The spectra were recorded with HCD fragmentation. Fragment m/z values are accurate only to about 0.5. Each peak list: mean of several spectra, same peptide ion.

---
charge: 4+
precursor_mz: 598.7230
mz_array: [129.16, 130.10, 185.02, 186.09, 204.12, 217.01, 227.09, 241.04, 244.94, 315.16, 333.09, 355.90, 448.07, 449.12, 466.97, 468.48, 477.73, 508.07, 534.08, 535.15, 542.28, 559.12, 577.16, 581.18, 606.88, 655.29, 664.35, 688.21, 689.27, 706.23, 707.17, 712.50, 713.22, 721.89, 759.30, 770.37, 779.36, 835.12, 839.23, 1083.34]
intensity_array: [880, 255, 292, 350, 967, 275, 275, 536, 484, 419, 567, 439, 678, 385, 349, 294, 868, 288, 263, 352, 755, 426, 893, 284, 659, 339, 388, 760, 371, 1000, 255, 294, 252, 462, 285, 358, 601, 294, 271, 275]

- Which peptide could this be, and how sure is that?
  GKEHEEEDEEDDDEEEDEGK, probability 99%

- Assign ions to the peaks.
  m/z 204.12: y2 +GK
m/z 333.09: y3 +E
m/z 448.07: y4 +D
m/z 577.16: y5 +E
m/z 706.23: y6 +E
m/z 655.29: y11++
m/z 186.09: b2 +GK
m/z 315.16: b3 +E
m/z 227.09: b4++ +H
m/z 581.18: b5 +E
m/z 355.90: b6++ +E
m/z 839.23: b7 +E
m/z 477.73: b8++ +D
m/z 1083.34: b9 +E
m/z 542.28: b9++
m/z 606.88: b10++ +E
m/z 664.35: b11++ +D
m/z 721.89: b12++ +D
m/z 779.36: b13++ +D
m/z 770.37: b13-H2O++
m/z 713.22: b12-NH3++ or b12-H2O++
m/z 707.17: y6 iso1

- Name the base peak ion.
  m/z 706.23 is assigned as y6, that is, the last 6 residues (EEDEGK), charge 1+.

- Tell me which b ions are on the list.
  b2, b3, b4, b5, b6, b7, b8, b9, b10, b11, b12 and b13.

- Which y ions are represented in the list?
  y2, y3, y4, y5, y6 and y11.

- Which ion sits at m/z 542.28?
  It is b9++ at m/z 542.28: the first 9 residues (GKEHEEEDE), charge 2+.